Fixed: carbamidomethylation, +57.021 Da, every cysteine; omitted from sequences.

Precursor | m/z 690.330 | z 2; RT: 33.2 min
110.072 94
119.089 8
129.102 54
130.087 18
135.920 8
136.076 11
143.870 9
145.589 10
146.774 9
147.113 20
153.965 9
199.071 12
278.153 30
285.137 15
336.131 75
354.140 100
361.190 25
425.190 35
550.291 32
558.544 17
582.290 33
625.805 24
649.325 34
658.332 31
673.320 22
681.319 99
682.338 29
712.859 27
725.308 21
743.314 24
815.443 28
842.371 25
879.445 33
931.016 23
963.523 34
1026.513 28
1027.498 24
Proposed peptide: ESHFNQVIM[Oxidation]MK
Conf.: 0.80
Close rivals: ESHFNQVIMM[Oxidation]K (0.05)
Source protein: Leucine-zipper-like transcriptional regulator 1 (LZTR1, Q8N653); Location: 605-615
Fragment ions (first sequence):
ion	m/z
y1 +K	147.11
y2 +M	278.15
y3 +M[Oxidation]	425.19
y7	879.45
y8 +F	1026.51
y9++ +H	582.29
y10++ +S	625.81
b3 +ESH	354.14
b6 +FNQ	743.31
y1-H2O	129.10
y1-NH3	130.09
y3-CH4SO	361.19
y7-CH4SO	815.44
y9-CH4SO++	550.29
b2-H2O	199.07
b3-H2O	336.13
b6-H2O	725.31
prec-CH4SO++	658.33
prec-H2O++	681.32
internal HF	285.14
Imm-H	110.07

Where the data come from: This one is from Homo sapiens. The sample was digested using trypsin. The technique used to fragment the peptides was HCD.